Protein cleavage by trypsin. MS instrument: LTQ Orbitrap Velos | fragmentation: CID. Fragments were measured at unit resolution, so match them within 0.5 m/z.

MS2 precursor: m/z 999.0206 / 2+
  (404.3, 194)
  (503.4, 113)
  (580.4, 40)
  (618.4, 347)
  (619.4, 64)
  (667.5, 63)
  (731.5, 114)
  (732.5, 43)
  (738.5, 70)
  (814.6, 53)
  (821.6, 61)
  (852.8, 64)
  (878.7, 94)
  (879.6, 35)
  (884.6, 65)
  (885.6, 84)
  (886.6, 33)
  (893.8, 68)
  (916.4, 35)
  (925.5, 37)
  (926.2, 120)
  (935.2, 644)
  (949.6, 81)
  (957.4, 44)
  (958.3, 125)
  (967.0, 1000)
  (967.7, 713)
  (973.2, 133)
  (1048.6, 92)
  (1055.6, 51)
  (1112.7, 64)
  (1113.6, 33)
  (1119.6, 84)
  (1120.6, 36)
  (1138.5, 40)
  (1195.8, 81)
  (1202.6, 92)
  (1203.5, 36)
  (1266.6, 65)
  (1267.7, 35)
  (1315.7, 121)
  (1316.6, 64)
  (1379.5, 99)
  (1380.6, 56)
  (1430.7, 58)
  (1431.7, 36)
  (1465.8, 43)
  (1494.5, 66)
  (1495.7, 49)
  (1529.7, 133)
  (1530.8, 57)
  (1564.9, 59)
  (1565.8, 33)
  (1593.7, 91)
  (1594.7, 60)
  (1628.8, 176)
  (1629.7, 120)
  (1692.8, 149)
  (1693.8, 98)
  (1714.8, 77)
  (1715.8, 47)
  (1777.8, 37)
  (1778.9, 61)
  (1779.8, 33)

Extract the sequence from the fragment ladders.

Precursor m/z = 999.0206, charge = 2+, neutral mass = 1996.027 Da.

y series, read from the C-terminus, starting from water plus a proton (19.018):
y2 580.4: +561.4 = a gap that may be E + K(+304.21) (this step gives no order)
y3 667.5: +87.1 = S
y4 738.5: +71.0 = A
y5 885.6: +147.1 = maybe F, or M(+15.99)
y6 1048.6: +163.0 = Y
y7 1119.6: +71.0 = A
y8 1266.6: +147.0 = maybe F, or M(+15.99)
y9 1379.5: +112.9 = L/I
y11 1593.7: +214.2 = a gap that may be D + V, or L/I + T (this step gives no order)
From the end of the y ladder to the whole peptide (MH+): 403.3 = V with the terminal +304.21

Stepping through the b ions from the N-terminus, beginning from a proton (1.007):
b1 404.3: +403.3 = V with the terminal +304.21
b2 503.4: +99.1 = V
b3 618.4: +115.0 = D
b4 731.5: +113.1 = L/I
b5 878.7: +147.2 = maybe F, or M(+15.99)
b6 949.6: +70.9 = A
b7 1112.7: +163.1 = Y

These singly charged ions give only part of the sequence: [+304.2054]-VVDL(147.2 Da)AY(147.1 Da)AS(561.4 Da). I and L are not distinguished.

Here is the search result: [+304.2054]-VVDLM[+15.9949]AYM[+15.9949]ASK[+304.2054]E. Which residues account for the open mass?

M[+15.9949] accounts for the 147.2 gap (calc. 147.035).
M[+15.9949] accounts for the 147.1 gap (calc. 147.035).
K[+304.2054]E accounts for the 561.4 gap (calc. 561.343).
Whole peptide: calculated 1996.047 Da, measured 1996.027.

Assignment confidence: 99%
Annotation: 580.4 [y2]; 667.5 [y3]; 738.5 [y4]; 885.6 [y5]; 1048.6 [y6]; 1119.6 [y7]; 1266.6 [y8]; 1379.5 [y9]; 1593.7 [y11]; 404.3 [b1]; 503.4 [b2]; 618.4 [b3]; 731.5 [b4]; 878.7 [b5]; 949.6 [b6]; 1112.7 [b7]; 925.5 [b11²⁺]; 619.4 [b3 M+1]; 732.5 [b4 M+1]; 879.6 [b5 M+1]; 886.6 [y5 M+1]; 1113.6 [b7 M+1]; 1120.6 [y7 M+1]; 1267.7 [y8 M+1]; 1380.6 [y9 M+1]; 1594.7 [y11 M+1]